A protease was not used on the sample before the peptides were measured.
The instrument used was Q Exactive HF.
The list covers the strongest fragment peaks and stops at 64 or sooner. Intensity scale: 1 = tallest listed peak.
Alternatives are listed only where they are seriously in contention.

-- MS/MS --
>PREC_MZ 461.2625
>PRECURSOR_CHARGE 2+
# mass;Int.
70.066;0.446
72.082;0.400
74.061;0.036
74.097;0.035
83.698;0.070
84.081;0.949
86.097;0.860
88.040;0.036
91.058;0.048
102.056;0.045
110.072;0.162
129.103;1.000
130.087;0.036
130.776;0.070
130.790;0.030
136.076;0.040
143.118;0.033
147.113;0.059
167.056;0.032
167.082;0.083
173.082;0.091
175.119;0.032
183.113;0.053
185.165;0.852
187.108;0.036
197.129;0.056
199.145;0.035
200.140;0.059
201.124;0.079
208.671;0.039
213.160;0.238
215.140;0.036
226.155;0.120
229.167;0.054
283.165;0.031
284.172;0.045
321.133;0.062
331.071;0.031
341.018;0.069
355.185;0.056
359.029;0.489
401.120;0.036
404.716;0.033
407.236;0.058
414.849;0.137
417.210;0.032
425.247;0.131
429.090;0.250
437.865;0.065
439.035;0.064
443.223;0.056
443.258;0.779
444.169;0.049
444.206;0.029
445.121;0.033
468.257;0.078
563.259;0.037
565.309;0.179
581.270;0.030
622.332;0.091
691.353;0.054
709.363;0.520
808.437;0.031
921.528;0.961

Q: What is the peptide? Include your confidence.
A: IVSGPPSHK (99%)

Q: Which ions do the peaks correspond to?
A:
147.11  y1
284.17  y2
468.26  y4
565.31  y5
622.33  y6
709.36  y7
355.19  y7++
808.44  y8
404.72  y8++
213.16  b2
129.10  y1-H2O
130.09  y1-NH3
691.35  y7-H2O
185.17  a2
70.07  Imm-P
72.08  Imm-V
84.08  Imm-K-NH3
86.10  Imm-L/I
110.07  Imm-H

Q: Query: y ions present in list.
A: y1, y2, y4, y5, y6, y7 and y8.

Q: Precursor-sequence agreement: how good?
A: Calc. m/z 461.2613, error +2.7 ppm.

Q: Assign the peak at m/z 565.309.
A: That peak, m/z 565.309, is y5: the last 5 residues (PPSHK), charge 1+.

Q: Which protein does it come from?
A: Serine palmitoyltransferase 1 (SPTLC1, O15269), residues 84 to 92.